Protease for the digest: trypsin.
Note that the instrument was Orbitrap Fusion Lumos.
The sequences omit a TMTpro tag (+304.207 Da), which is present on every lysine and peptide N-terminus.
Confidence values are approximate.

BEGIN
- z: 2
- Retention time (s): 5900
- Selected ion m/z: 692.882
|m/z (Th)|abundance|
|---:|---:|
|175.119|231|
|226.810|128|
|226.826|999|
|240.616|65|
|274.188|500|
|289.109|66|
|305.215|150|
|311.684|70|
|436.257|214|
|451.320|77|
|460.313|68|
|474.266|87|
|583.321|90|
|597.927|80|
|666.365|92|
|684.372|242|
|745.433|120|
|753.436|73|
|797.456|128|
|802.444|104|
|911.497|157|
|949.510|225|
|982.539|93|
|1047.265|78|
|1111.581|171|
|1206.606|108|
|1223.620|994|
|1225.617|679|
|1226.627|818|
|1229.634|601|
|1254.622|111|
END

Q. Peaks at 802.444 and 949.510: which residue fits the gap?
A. Peak-to-peak difference 147.066; matches phenylalanine (F), residue mass 147.068.

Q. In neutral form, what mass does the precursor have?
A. 1383.749 Da, i.e. (m/z − 1.00728) × 2.

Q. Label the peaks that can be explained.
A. 175.119 (y1), 274.188 (y2), 474.266 (y4), 802.444 (y7), 949.510 (y8), 436.257 (b1), 583.321 (b2), 684.372 (b3), 797.456 (b4), 911.497 (b5), 982.539 (b6), 1111.581 (b7), 666.365 (b3-H2O), 305.215 (cleaved tag)

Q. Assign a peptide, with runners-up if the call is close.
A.
1. MFTINAEVR	almost certain

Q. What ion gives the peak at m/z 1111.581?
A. It is b7 at m/z 1111.581: the first 7 residues (MFTINAE), charge 1+.

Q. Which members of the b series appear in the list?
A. b1, b2, b3, b4, b5, b6 and b7.

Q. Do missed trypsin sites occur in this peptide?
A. It has none.